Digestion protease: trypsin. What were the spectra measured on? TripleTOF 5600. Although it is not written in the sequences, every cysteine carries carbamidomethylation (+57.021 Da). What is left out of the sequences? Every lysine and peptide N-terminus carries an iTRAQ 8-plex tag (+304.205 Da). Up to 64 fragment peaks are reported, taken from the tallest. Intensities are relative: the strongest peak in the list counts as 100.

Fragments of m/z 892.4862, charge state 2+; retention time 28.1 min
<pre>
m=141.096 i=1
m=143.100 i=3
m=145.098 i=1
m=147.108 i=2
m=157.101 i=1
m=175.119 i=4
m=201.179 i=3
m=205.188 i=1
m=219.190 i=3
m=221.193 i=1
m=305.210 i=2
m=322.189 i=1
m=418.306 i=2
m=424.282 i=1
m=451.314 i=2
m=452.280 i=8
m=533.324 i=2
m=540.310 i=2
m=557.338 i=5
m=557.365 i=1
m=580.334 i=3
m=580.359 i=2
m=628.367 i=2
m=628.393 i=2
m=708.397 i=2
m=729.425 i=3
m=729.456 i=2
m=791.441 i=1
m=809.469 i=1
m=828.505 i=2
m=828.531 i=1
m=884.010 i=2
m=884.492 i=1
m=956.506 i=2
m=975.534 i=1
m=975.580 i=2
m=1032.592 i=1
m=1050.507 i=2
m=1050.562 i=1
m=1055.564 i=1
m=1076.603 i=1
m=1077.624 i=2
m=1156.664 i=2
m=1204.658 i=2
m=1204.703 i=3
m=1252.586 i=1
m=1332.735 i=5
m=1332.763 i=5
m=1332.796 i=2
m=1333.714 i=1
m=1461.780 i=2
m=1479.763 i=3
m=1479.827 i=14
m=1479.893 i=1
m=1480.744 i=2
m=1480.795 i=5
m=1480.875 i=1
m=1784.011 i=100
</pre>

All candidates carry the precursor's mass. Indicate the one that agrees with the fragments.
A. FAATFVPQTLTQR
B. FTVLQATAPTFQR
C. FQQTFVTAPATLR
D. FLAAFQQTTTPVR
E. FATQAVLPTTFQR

Pick C, FQQTFVTAPATLR. Matches among the b and y ions: 3 for A, 3 for B, 14 for C, 3 for D and 4 for E.

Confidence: near certain, 99%
Peak annotations:
* 452.280 = b1
* 1332.735 = y12
* 557.338 = y5
* 175.119 = y1
* 1479.763 = b11-NH3
* 580.334 = b2
* 729.425 = y7
* 305.210 = intact tag
* 956.506 = b5
* 540.310 = y5-NH3
* 975.580 = y9
* 828.505 = y8
* 1204.658 = y11
* 628.367 = y6
* 708.397 = b3
* 424.282 = a1
* 1076.603 = y10
* 1055.564 = b6
* 791.441 = b4-H2O